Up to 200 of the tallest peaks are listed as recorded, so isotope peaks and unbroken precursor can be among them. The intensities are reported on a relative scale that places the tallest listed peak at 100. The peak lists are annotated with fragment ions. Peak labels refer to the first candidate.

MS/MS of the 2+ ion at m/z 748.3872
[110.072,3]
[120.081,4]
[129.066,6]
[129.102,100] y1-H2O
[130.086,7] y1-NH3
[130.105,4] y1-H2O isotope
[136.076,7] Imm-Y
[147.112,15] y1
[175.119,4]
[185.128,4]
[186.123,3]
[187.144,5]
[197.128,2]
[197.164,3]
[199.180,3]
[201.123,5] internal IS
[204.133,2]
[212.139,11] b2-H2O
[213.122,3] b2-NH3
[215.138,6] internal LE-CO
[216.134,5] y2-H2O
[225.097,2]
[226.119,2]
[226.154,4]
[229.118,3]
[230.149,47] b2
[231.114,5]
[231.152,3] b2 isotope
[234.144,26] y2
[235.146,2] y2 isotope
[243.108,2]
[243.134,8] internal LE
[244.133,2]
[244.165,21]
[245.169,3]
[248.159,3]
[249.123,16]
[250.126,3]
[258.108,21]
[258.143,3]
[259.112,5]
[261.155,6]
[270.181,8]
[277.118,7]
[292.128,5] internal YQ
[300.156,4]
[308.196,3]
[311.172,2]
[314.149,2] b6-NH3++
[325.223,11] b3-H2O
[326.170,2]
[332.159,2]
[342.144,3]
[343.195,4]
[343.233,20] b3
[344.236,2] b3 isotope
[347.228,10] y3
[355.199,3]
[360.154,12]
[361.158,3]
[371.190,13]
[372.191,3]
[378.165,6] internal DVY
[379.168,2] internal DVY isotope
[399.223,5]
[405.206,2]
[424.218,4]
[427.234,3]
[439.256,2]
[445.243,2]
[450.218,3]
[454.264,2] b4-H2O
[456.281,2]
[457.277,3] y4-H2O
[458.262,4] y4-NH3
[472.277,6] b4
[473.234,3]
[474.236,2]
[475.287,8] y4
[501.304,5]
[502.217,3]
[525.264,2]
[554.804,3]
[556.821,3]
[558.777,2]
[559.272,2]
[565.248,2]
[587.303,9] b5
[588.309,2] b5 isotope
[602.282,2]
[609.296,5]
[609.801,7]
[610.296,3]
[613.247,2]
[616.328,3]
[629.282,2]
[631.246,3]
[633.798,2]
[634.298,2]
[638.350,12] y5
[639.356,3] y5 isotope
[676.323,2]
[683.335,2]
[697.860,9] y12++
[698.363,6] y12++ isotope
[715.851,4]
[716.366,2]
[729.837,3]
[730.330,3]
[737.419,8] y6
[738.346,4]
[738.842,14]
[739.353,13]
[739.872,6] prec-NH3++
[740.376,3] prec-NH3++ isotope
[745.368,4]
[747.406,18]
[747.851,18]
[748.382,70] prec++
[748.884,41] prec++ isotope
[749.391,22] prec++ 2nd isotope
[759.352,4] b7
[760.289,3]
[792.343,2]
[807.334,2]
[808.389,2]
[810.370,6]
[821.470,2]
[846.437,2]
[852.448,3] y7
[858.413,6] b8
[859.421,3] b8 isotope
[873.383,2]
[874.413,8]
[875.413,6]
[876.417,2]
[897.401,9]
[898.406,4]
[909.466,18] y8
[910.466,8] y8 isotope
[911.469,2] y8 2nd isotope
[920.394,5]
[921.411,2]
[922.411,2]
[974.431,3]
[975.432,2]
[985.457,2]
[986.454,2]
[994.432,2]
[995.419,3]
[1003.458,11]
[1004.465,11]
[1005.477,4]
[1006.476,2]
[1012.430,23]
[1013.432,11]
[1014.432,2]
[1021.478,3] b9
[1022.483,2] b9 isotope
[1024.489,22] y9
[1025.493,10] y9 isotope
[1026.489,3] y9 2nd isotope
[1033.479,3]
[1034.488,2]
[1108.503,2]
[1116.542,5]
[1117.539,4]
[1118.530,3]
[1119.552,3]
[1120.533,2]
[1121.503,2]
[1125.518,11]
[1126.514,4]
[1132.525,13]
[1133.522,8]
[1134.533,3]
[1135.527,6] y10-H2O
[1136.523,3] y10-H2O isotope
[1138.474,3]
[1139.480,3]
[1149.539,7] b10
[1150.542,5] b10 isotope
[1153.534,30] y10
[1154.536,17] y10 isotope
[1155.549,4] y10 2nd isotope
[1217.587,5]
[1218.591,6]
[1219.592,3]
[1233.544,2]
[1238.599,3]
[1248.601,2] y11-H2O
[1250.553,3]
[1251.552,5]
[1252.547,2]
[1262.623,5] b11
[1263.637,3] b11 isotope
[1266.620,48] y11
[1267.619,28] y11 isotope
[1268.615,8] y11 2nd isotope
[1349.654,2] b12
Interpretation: TKLEDGDVYQISK
Confidence: 99%
PTMs: none | Molecular formula: C65H106N16O24 | Intensity explained: 56% | Backbone bonds with an ion: 12 of 12 | Precursor neutral mass: 1494.760 Da | Order not shown by the fragments: none
Probably mixed in: AGELIDSGNNTYGGK (2+), giving b2 129.066, y2 204.133, b3 258.108, y3 261.155, b4 371.190, y4 424.218, y5 525.264, y8 810.370, y9 897.401, y10 1012.430, y11 1125.518, y12 1238.599

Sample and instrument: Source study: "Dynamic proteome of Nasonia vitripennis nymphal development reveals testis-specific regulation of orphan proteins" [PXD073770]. The sample analysed here came from Nasonia vitripennis. Protease used: trypsin. Acquisition was done on Q Exactive HF.